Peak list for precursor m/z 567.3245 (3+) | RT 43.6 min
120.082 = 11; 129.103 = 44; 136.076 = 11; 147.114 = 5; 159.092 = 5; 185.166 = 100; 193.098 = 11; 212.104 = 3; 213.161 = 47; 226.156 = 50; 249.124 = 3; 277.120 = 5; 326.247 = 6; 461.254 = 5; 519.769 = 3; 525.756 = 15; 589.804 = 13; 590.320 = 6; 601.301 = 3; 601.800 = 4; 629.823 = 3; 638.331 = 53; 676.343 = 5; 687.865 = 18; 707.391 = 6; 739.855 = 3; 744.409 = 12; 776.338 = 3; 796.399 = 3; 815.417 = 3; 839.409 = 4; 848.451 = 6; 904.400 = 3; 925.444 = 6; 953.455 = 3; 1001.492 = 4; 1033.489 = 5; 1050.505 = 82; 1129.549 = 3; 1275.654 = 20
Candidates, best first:
1. LVIVPKPNYSQWQK (0.99)
Monoisotopic mass: 1698.9457 Da
Precursor mass error: +3.5 ppm
Share of listed intensity explained: 86%
Species: Homo sapiens
Observed mass: 1698.952 Da
Marked peaks: 129.103 [y1-18], 136.076 [immonium Y], 147.114 [y1], 159.092 [immonium W], 185.166 [a2], 212.104 [internal PN], 213.161 [b2], 226.156 [internal PK], 326.247 [b3], 461.254 [y3], 525.756 [y8(2+)], 589.804 [y9(2+)], 629.823 [y10-17(2+)], 638.331 [y10(2+)], 676.343 [y5], 687.865 [y11(2+)], 744.409 [y12(2+)], 776.338 [internal PNYSQW], 839.409 [y6], 953.455 [y7], 1050.505 [y8], 1275.654 [y10]

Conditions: This one is from Homo sapiens. The peptide ions were fragmented by HCD.